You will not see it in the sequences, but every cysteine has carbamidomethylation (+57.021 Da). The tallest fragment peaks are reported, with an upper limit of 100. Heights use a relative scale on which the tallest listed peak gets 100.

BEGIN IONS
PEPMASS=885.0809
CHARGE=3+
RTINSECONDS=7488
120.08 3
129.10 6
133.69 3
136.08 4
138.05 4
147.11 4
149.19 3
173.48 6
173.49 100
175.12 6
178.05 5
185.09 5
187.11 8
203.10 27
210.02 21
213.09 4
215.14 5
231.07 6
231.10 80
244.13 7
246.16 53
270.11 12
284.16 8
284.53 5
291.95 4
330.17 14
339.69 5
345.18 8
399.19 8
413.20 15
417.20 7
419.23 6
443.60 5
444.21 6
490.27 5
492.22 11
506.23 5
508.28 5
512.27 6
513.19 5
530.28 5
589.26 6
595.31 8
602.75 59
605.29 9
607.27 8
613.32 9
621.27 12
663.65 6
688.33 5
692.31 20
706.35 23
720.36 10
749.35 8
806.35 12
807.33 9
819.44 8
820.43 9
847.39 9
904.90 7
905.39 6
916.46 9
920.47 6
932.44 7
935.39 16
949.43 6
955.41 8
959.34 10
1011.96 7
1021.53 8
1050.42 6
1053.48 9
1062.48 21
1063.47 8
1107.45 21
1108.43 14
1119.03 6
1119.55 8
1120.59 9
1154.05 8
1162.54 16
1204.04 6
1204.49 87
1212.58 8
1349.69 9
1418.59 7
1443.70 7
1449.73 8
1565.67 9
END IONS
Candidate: TEVSLTLTN(+0.98)KFDVPGDENAEMDAR, probability 98%
Chemical formula: C111H177N29O44S; Calculated monoisotopic mass: 2652.2225 Da; Precursor mass error: -0.6 ppm; Bonds covered: 20 of 23; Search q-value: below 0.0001; Observed mass: 2652.221 Da
Fragment annotation:
175.12	y1
246.16	y2
492.22	y4
621.27	y5
692.31	y6
806.35	y7
935.39	y8
1050.42	y9
1107.45	y10
1204.49	y11
602.75	y11^2
1418.59	y13
1565.67	y14
847.39	y15^2
904.90	y16^2
955.41	y17^2
1011.96	y18^2
1062.48	y19^2
1119.03	y20^2
1162.54	y21^2
231.10	b2
330.17	b3
417.20	b4
530.28	b5
1449.73	b13
1053.48	y19-18^2
1154.05	y21-17^2
213.09	b2-18
399.19	b4-18
512.27	b5-18
613.32	b6-18
203.10	a2
187.11	int. VS
215.14	int. LT
244.13	int. N(+0.98)K
270.11	int. PGD
345.18	int. TN(+0.98)K
490.27	int. KFDV
506.23	int. N(+0.98)KFD
120.08	immonium F

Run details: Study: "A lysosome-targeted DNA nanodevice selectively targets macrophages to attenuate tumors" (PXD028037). Sample origin: Mus musculus. The proteins underwent trypsin digestion. Instrument: Orbitrap Fusion Lumos; fragmentation: HCD.